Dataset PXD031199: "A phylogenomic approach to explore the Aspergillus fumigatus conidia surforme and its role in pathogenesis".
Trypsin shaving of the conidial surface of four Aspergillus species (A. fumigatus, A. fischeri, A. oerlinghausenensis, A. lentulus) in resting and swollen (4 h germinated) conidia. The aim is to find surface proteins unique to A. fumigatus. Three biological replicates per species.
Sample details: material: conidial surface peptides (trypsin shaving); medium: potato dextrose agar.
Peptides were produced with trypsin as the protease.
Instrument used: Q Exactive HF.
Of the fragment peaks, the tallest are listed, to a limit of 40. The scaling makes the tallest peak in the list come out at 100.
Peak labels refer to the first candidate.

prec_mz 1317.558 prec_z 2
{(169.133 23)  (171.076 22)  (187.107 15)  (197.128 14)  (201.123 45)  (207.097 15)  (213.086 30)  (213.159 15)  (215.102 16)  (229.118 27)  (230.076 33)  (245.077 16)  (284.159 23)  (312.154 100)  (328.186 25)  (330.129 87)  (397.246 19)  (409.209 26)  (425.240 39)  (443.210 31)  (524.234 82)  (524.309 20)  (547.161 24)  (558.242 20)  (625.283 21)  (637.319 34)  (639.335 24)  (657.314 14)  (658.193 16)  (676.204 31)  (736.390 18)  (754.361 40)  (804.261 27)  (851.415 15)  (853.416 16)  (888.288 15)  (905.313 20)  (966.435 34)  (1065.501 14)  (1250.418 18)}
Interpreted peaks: 207.097 (y2), 230.076 (b2), 547.161 (b5), 658.193 (b6-H2O), 676.204 (b6), 804.261 (b7), 888.288 (b8-NH3), 905.313 (b8), 1250.418 (b11)
Candidate: NDSDDEQTEDTPDPVDIVDDVLST
Assignment confidence: 90%
Backbone bonds with an ion: 7 of 23
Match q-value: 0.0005
Cleavage: one end was not made by the enzyme
Order not shown by the fragments: N1-D2, S3-D5, E9-T11, P12-L22, S23-T24